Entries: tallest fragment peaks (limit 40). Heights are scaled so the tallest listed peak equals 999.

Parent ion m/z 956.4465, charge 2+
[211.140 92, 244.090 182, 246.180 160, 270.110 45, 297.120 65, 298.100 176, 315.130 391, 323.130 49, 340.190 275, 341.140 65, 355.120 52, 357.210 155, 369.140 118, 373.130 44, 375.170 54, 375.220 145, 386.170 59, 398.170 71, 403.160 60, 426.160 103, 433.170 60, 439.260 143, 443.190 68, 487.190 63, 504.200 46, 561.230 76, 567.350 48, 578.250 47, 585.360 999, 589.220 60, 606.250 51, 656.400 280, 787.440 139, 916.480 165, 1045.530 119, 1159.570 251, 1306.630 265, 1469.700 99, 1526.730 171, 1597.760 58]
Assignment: ANEAGYFNEEMAPIEVK - 99%
Molecular formula: C84H126N20O29S; Mass error: +3.4 ppm; Intensity explained: 79%; Backbone bonds with an ion: 12 of 16; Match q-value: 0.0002; Source protein: 3-ketoacyl-CoA thiolase, mitochondrial (Acaa2, P13437); Location: 193-209; Cleavage: one end was not made by the enzyme; Residues whose order the peaks leave open: A1-E3, P13-I14, V16-K17
Matched peaks: y2 at 246.180, y3 at 375.220, y5 at 585.360, y6 at 656.400, y7 at 787.440, y8 at 916.480, y9 at 1045.530, y10 at 1159.570, y11 at 1306.630, y12 at 1469.700, y13 at 1526.730, y14 at 1597.760, b3 at 315.130, b4 at 386.170, b5 at 443.190, b6 at 606.250, y3-18 at 357.210, y5-18 at 567.350, b3-18 at 297.120, b3-17 at 298.100, b4-17 at 369.140, b5-17 at 426.160, b6-17 at 589.220, internal PIE at 340.190

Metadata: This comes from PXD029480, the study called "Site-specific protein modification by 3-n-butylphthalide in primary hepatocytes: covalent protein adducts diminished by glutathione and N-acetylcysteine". This one is from Rattus norvegicus. Enzymatic digestion was performed using trypsin. Recorded on Q Exactive HF-X.